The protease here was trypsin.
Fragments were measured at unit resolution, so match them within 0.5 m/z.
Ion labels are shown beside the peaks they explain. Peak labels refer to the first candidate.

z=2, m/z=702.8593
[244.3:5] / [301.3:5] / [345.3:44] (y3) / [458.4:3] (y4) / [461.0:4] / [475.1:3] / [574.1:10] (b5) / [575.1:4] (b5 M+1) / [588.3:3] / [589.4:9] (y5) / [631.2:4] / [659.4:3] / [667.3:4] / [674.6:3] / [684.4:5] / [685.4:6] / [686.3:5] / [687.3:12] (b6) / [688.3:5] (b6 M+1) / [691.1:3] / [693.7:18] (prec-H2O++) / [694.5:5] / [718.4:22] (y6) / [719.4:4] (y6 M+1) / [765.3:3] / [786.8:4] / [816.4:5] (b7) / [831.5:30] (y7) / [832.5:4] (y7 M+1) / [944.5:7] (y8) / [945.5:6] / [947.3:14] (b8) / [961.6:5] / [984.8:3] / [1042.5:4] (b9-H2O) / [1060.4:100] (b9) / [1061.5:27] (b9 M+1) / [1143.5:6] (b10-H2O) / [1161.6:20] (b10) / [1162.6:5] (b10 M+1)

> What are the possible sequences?
VDDMLIEMITPK
P(correct): 99%